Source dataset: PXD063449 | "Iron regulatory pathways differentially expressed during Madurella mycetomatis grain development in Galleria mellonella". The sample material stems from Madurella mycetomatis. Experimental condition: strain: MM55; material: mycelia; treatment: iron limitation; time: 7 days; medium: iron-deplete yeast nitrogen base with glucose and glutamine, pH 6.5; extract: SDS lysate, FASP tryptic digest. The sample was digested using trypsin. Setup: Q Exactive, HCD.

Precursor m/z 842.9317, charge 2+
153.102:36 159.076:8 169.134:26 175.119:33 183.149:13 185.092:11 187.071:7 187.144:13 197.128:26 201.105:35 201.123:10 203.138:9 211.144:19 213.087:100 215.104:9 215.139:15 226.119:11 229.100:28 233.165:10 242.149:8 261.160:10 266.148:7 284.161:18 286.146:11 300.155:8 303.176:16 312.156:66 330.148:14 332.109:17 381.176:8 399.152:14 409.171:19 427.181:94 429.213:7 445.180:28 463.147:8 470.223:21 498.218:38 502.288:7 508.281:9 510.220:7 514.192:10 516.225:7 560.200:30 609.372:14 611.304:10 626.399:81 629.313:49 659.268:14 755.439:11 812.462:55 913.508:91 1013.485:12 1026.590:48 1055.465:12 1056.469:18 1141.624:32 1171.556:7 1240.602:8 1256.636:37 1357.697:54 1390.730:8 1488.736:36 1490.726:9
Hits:
1. VPMTDDITGEPLIQR [very high]
Source protein: Adenylate kinase (ADK1, A0A175WAX1)
Position in protein: 187-201
Taxon: Madurella mycetomatis
Measured neutral mass: 1683.849 Da
Interpreted peaks: 169.134 (a2); 175.119 (y1); 197.128 (b2); 286.146 (y2-NH3); 303.176 (y2); 330.148 (internal PMT); 332.109 (internal TDD); 429.213 (b4); 463.147 (internal MTDD); 560.200 (internal PMTDD); 609.372 (y5-NH3); 626.399 (y5); 659.268 (b6); 755.439 (y6); 812.462 (y7); 913.508 (y8); 1026.590 (y9); 1141.624 (y10); 1256.636 (y11); 1357.697 (y12); 1488.736 (y13)